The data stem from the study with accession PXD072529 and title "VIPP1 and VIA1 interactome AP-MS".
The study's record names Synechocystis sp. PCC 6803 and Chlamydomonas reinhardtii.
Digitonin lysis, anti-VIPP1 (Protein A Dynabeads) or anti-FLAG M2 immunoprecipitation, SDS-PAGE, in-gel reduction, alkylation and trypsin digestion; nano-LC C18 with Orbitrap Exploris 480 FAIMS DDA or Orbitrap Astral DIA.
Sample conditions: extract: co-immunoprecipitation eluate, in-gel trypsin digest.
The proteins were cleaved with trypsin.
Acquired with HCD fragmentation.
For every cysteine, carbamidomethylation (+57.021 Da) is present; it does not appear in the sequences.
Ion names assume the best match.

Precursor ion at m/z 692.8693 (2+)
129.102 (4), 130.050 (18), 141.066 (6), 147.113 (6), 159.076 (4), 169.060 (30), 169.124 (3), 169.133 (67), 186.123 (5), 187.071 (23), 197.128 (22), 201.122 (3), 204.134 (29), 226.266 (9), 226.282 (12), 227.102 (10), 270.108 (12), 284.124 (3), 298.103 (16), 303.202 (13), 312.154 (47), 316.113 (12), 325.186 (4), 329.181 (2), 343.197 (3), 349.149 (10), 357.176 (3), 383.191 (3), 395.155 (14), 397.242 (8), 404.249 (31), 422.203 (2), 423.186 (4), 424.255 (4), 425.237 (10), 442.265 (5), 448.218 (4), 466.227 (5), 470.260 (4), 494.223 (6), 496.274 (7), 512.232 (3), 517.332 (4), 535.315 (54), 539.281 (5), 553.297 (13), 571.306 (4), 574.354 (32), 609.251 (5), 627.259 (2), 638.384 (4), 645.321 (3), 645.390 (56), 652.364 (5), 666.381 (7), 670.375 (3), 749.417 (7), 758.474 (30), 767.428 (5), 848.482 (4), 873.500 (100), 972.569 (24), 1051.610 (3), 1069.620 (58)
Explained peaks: y1 (147.11), y2 (204.13), y3 (303.20), y4 (404.25), y5 (517.33), y6 (574.35), y7 (645.39), y8 (758.47), y9 (873.50), y10 (972.57), y11 (1069.62), y11++ (535.32), b2 (187.07), b3 (316.11), b5 (512.23), b6 (627.26), y1-H2O (129.10), y2-H2O (186.12), y11-H2O (1051.61), b2-H2O (169.06), b3-H2O (298.10), b4-H2O (395.16), b5-H2O (494.22), b6-H2O (609.25), a2 (159.08), internal PV-CO (169.13), internal PV (197.13), internal TV (201.12), internal EP (227.10), internal GEP (284.12), internal PVD (312.15), internal AGIT (343.20), internal DIAG (357.18), internal GEPV (383.19), internal PVDI (425.24), internal PVDIA (496.27), internal PVDIAG (553.30)
Possible identities:
* EGEPVDIAGITVGK (99%)
PTMs: none; Calculated monoisotopic mass: 1383.7246 Da; Precursor error: -0.4 ppm; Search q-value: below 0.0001; From protein: Large ribosomal subunit protein uL3c (CHLRE_48g761197v5, A8JE35); Protein positions: 150-163; Order taken from the database: E1-G2